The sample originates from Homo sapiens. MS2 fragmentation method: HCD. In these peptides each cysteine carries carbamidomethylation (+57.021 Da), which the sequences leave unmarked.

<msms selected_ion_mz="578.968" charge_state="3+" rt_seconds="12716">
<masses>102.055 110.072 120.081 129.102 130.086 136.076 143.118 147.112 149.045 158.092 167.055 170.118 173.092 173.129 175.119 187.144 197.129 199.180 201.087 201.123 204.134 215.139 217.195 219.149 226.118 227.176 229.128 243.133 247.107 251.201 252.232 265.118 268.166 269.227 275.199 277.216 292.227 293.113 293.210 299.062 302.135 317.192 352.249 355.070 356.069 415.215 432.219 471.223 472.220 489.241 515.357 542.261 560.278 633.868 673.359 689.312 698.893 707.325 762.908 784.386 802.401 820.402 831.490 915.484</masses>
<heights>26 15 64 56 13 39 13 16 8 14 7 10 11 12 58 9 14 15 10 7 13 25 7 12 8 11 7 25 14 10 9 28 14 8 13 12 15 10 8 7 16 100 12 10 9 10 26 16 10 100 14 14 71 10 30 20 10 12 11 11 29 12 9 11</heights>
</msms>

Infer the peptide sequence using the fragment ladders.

In neutral form, the 3+ precursor at m/z 578.968 has a mass of 1733.882 Da.

The y-ion series, read from the C-terminus, with a start of 19.018 (water plus a proton):
y1 175.119: +156.101 = R
y3 317.192: +142.073 = perhaps A + A
y4 432.219: +115.027 = perhaps D
y5 489.241: +57.022 = G
y6 560.278: +71.037 = A
y7 673.359: +113.081 = L/I
y8 802.401: +129.042 = E
y9 915.484: +113.083 = L/I
Last y -> MH+ (whole peptide): 819.41 = a gap, not read here

With a proton (1.007) as the starting point, the b ladder from the N-terminus reads:
b2 293.113: +292.106 = a mass that would fit E + Y
b? 707.325: +414.212 = a gap, not read here
b? 820.402: +113.077 = L/I

These steps get as far as [292.106 Da][414.212 Da]LLELAG[115.027 Da][142.073 Da]R, leaving the gaps open. Any L could be I.

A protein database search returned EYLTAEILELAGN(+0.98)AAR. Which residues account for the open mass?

- EY: calculated 292.106, observed 292.106
- LTAE: calculated 414.211, observed 414.212
- N(+0.98): calculated 115.027, observed 115.027
- AA: calculated 142.074, observed 142.073
Its calculated mass is 1733.884 Da, and the precursor gives 1733.882.

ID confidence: firm
Peaks accounted for: 102.055 -> a1; 136.076 -> immonium Y; 158.092 -> y1-17; 173.092 -> internal TA; 175.119 -> y1; 187.144 -> internal LT-28; 197.129 -> internal LT-18; 199.180 -> internal IL-28; 201.087 -> internal AE; 215.139 -> internal LT; 227.176 -> internal IL; 229.128 -> y2-17; 243.133 -> internal EI; 265.118 -> a2; 293.113 -> b2; 302.135 -> internal TAE; 317.192 -> y3; 415.215 -> internal LTAE; 432.219 -> y4; 472.220 -> y5-17; 489.241 -> y5; 560.278 -> y6; 673.359 -> y7; 689.312 -> b6-18; 707.325 -> b6; 784.386 -> y8-18; 802.401 -> y8; 820.402 -> b7; 915.484 -> y9